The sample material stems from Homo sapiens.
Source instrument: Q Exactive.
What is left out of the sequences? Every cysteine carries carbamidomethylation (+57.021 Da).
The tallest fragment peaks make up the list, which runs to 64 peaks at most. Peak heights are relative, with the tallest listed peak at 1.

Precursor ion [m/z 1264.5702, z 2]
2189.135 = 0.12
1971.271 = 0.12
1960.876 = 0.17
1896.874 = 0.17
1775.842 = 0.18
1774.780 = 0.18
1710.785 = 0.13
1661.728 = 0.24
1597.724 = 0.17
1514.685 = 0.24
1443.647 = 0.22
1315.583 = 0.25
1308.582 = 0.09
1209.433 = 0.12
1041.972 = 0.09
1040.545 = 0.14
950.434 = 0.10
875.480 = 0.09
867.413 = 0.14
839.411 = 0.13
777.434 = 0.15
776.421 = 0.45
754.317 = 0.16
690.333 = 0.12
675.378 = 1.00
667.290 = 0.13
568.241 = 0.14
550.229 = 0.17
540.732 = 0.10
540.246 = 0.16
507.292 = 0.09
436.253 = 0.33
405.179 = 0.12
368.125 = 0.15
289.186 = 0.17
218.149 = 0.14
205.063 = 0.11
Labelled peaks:
218.15: y2
289.19: y3
436.25: y4
507.29: y5
675.38: y7
776.42: y8
1040.55: y10
1315.58: y12
1443.65: y13
1514.69: y14
1661.73: y15
1774.78: y16
1960.88: y17
405.18: b4
568.24: b5
754.32: b6
867.41: b7
1597.72: y15-CH4SO
1710.79: y16-CH4SO
1896.87: y17-CH4SO
550.23: b5-H2O
950.43: b8-CH4SO
540.25: a5
839.41: a7
205.06: M(ox)G internal
368.13: M(ox)GY internal
777.43: y8 13C
Putative peptide: SLM(ox)GYWLM(ox)AQCDTYTPAAFAAK
Est. probability: 99%
Next best: none
Mods: oxidation on M3 and oxidation on M8
Formula: C113H166N26O34S3
Share of listed intensity explained: 83%
Bonds covered: 14 of 21
Source protein: E3 ubiquitin-protein ligase listerin (LTN1, O94822)
Species: Homo sapiens
Neutral mass: 2527.126 Da